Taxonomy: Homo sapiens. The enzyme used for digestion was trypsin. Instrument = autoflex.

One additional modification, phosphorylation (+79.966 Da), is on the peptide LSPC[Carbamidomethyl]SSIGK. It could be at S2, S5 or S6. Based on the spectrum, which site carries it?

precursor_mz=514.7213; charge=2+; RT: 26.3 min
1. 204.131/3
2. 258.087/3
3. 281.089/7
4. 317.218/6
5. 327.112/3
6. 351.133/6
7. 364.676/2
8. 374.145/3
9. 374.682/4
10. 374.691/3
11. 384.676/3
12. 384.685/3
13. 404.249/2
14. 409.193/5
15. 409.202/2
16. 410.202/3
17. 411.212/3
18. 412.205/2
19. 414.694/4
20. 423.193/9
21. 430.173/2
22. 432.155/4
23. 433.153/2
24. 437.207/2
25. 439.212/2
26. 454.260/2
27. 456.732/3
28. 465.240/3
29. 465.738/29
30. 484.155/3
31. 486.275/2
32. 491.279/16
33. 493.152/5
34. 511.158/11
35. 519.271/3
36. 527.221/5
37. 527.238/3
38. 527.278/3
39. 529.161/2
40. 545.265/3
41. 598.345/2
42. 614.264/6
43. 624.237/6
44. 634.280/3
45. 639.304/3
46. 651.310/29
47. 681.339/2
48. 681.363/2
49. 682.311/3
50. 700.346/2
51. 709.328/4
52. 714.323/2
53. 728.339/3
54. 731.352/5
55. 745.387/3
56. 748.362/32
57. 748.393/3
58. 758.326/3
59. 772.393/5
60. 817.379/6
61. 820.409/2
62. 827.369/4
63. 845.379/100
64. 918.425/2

y5 at 491.279, y6 at 651.310 and y7 at 748.362 can be matched with the modification on S2, but not with it on S5. A fit to y5 at 491.279, y6 at 651.310 and y7 at 748.362 is obtained with S2 and not with S6. The site is S2, and the peptide is written LS[Phospho]PC[Carbamidomethyl]SSIGK.

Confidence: confident
Ions assigned: y2 (204.131) | b2 (281.089) | y3 (317.218) | y7^2 (374.682) | y4 (404.249) | y8-H3PO4^2 (409.193) | internal PC[Carbamidomethyl]SS (432.155) | prec-H3PO4^2 (465.738) | y5 (491.279) | b5-H3PO4 (527.221) | b6-H3PO4 (614.264) | y6-NH3 (634.280) | y6 (651.310) | y7 (748.362) | y8-H3PO4 (817.379)